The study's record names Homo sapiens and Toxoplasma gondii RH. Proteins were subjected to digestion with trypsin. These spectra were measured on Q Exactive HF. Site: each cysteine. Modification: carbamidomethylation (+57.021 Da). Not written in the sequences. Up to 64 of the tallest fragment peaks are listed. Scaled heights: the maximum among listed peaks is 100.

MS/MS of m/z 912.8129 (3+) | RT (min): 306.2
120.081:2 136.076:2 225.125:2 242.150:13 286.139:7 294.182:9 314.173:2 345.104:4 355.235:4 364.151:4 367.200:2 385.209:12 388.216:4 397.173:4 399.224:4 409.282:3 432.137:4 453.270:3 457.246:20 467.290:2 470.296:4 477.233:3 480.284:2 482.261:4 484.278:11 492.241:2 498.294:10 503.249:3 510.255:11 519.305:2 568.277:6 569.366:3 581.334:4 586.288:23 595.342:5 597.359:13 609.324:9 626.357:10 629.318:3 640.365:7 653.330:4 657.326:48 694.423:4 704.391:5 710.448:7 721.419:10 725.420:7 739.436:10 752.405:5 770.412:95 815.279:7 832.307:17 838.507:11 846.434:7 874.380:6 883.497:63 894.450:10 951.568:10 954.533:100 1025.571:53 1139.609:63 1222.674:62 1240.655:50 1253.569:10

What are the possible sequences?
LQLN(deam)GLVVIGGDDSNTNAAILAEYFK
Confidence in the match: very likely, 95%

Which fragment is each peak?
imm. F 120.08; imm. Y 136.08; b2-NH3 225.13; b2 242.15; internal LN(deam)G 286.14; y2 294.18; internal LAE 314.17; internal GGDD 345.10; b3 355.24; internal AEY 364.15; internal N(deam)GLV 385.21; internal LN(deam)GL 399.22; internal DDSN 432.14; y3 457.25; internal LAEY 477.23; b5-NH3 510.26; y4-H2O 568.28; y4 586.29; b6 640.37; y5 657.33; b7-H2O 721.42; b7 739.44; y6-H2O 752.41; y6 770.41; b8 838.51; y7 883.50; y8 954.53; y9 1025.57; y10 1139.61; y11 1240.66

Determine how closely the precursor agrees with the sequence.
Since the calculated m/z is 912.8079, the error works out to +5.5 ppm.

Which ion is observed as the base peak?
Assignment for m/z 954.533: y8, i.e. the last 8 residues (AILAEYFK), charge 1+.

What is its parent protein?
Pyrophosphate--fructose 6-phosphate 1-phosphotransferase (BN1205_067980, B9Q857, Toxoplasma gondii), residues 223 to 248.